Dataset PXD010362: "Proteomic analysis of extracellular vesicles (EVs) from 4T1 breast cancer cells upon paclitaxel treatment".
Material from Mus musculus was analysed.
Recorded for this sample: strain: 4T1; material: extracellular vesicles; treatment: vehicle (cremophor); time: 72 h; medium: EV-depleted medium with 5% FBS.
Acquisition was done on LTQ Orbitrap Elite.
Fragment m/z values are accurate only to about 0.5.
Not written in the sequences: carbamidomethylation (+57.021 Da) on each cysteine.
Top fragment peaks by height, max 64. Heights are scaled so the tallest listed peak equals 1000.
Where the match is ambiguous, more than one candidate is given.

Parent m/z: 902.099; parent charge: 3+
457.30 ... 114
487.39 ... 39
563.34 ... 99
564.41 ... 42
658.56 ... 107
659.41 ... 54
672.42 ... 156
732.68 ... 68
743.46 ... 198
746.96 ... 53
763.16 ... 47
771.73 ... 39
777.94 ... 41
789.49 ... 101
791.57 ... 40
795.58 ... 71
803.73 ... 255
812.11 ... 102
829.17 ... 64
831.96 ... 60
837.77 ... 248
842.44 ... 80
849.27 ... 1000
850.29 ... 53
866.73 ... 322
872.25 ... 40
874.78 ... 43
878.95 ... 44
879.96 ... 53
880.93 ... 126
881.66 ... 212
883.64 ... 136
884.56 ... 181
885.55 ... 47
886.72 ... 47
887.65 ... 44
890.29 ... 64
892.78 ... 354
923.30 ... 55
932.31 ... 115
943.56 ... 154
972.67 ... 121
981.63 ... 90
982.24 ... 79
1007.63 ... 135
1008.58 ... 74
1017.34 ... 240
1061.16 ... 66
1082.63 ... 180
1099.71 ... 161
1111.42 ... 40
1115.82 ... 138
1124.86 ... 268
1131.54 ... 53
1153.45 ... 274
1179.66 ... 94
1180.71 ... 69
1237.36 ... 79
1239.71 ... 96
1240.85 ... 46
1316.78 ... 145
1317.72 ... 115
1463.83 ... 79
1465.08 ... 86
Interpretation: no reliable match
Precursor neutral mass: 2703.275 Da